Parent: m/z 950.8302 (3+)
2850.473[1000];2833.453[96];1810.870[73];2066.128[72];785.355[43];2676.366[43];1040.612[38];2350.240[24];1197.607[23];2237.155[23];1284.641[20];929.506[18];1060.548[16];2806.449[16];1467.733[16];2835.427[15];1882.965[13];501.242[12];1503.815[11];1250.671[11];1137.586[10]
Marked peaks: 501.242 (y4) | 1040.612 (y9) | 2066.128 (y19) | 785.355 (b7) | 1467.733 (b14) | 1810.870 (b17) | 2237.155 (b21) | 2350.240 (b22) | 2676.366 (b25) | 1060.548 (b20-18^2+) | 2850.473 (prec)
Candidate peptides:
1) RANQAEDGIAGLRDEVDTLIVIPNDR, probability 0.60
2) something else, probability 0.40

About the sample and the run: Derived from Streptomyces rimosus subsp. rimosus. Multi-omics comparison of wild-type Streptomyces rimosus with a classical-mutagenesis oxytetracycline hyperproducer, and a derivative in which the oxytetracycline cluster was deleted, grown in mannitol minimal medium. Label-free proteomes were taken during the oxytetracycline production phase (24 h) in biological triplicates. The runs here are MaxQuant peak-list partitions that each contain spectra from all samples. Conditions of this sample: material: cells. The digesting enzyme was trypsin. The experiment used Q Exactive HF as its mass spectrometer. Note that fragments of known charge are reported as if singly charged.